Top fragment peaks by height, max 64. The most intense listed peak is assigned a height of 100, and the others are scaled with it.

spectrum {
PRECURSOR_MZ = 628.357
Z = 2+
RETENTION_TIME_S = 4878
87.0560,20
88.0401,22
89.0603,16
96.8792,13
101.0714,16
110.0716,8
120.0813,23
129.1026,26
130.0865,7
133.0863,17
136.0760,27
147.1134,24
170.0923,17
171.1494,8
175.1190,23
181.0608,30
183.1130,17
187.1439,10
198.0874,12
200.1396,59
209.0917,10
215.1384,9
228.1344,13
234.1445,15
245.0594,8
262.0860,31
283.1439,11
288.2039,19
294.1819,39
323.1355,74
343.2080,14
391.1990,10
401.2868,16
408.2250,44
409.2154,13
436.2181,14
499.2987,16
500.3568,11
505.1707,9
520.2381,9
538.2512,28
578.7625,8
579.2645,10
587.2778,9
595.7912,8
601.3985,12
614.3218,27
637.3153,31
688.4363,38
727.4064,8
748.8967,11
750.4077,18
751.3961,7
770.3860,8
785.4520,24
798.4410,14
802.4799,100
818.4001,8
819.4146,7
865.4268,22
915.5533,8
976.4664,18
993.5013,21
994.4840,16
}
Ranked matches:
- EPNINSTVILR (confidence 99%)
Formula: C54H94N16O18
Explained intensity: 30%
Bond coverage: 8 of 10
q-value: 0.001
Stretches of unproven order: E1-N3
Peaks accounted for: {"87.0560": "immonium N", "175.1190": "y1", "209.0917": "b2-18", "288.2039": "y2", "323.1355": "b3-18", "401.2868": "y3", "436.2181": "b4-18", "500.3568": "y4", "601.3985": "y5", "688.4363": "y6", "785.4520": "y7-17", "802.4799": "y7", "915.5533": "y8"}
Looks chimeric with: NM[Oxidation]QDLVEDFK (2+, m/z 627.79): y1 147.1134, b2 262.0860, y2 294.1819, b4 505.1707, y4 538.2512, y5 637.3153, y6 750.4077, y7 865.4268

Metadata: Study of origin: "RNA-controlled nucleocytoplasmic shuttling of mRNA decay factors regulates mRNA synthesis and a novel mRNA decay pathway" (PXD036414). Source organism: Saccharomyces cerevisiae. Sample conditions: treatment: anti-FLAG pull-down (bait Xrn1-FLAG); extract: SDS-PAGE in-gel tryptic digest. The digest was prepared with trypsin. Instrument: Q Exactive (fragmentation by HCD).